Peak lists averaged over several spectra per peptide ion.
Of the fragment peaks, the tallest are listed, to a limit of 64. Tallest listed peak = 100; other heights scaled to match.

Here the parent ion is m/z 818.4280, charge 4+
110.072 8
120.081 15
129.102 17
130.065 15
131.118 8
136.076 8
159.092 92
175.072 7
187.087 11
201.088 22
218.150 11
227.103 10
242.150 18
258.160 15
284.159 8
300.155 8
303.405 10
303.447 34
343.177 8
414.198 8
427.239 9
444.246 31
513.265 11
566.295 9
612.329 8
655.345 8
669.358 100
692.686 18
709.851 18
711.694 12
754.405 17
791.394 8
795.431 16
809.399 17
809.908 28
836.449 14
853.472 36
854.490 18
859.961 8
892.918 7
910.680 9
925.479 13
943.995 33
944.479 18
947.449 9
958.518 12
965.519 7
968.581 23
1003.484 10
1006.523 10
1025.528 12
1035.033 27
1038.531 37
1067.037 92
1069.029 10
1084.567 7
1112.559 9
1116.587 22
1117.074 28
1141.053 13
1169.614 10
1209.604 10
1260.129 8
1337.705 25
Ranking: {"LQNADLVVWVGPEMEAFM(ox)QKPVSKLPEAK": "98%"}
Backbone bonds with an ion: 15 of 28
Residues whose order the peaks leave open: L1-Q2, N3-A4, D5-L6, P12-E13, A16-K20, P21-V22, S23-L25, P26-E27, A28-K29
Peak identities:
159.092 immonium W
1067.037 y19++
1038.531 y18++
853.472 b8
444.246 y4
1117.074 y20++ 13C
1035.033 y19-CH4SO++
968.581 y9
1116.587 y20++
201.088 internal-EA
692.686 y18+++
242.150 b2
854.490 y8-NH3
754.405 b7
129.102 y1-H2O
795.431 y14++
258.160 y7+++
120.081 immonium F
836.449 b8-NH3
925.479 y16++
711.694 y19+++
218.150 y2
1006.523 y18-CH4SO++
1209.604 y21++
227.103 internal-PE
427.239 b4
300.155 internal-ADL
655.345 b6
284.159 internal-PVS
414.198 internal-NADL
343.177 internal-WVG
859.961 y15++
1084.567 y20-CH4SO++

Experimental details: The origin of the sample is Escherichia coli. Which fragmentation method? HCD.